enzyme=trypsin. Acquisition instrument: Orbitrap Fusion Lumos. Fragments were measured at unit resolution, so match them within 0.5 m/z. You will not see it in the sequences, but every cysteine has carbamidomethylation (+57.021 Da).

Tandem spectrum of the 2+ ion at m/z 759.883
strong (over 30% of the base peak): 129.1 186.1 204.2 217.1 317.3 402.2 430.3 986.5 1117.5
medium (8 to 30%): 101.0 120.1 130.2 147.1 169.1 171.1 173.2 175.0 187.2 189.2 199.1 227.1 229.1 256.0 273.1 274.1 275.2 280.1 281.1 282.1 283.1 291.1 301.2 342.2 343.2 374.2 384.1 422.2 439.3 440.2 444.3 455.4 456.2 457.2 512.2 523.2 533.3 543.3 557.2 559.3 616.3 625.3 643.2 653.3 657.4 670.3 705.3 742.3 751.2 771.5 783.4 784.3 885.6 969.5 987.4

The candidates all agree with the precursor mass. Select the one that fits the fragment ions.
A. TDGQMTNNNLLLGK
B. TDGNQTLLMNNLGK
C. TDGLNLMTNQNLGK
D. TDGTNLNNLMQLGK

Option: A; peptide: TDGQMTNNNLLLGK. Match counts for b and y ions: 15 for A, 5 for B, 6 for C and 6 for D.

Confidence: firm, 99%
Annotated peaks:
m/z 129.1: y1-H2O
m/z 147.1: y1
m/z 186.1: y2-H2O
m/z 199.1: b2-H2O
m/z 204.2: y2
m/z 217.1: b2
m/z 256.0: b3-H2O
m/z 274.1: b3
m/z 317.3: y3
m/z 374.2: a4
m/z 384.1: b4-H2O
m/z 402.2: b4
m/z 430.3: y4
m/z 533.3: b5
m/z 543.3: y5
m/z 559.3: y10^2
m/z 616.3: b6-H2O
m/z 657.4: y6
m/z 771.5: y7
m/z 885.6: y8
m/z 969.5: y9-NH3
m/z 986.5: y9
m/z 987.4: y9 isotope
m/z 1117.5: y10